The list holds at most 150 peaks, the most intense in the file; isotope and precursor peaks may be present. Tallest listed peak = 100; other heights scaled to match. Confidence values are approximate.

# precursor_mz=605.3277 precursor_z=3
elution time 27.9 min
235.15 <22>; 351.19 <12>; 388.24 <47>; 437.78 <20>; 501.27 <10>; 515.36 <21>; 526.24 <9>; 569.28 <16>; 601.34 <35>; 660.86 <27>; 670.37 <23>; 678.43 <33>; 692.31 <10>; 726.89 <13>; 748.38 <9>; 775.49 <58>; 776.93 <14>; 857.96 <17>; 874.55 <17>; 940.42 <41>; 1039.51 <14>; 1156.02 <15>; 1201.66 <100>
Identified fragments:
515.36 → y4
678.43 → y5 +Y
775.49 → y6 +P
388.24 → y6++
874.55 → y7 +V
437.78 → y7++
1201.66 → y10 +PDD
601.34 → y10++
726.89 → y12++ +NH
857.96 → y14++ +YV
940.42 → b8
1039.51 → b9 +V
660.86 → y11-H2O++
235.15 → a2
Top hit: VYVNHPDDVPYKVIR, 99%
Modified residues: none | Calculated monoisotopic mass: 1812.9523 Da | Share of listed intensity explained: 80% | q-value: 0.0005

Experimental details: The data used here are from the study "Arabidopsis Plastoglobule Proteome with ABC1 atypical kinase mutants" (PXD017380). Sample source (organism): Arabidopsis thaliana. The sample: strain: Col-0; time: 2.5 weeks growth; medium: soil, 16 hour photoperiod. The digest was prepared with trypsin. Which instrument? Q Exactive.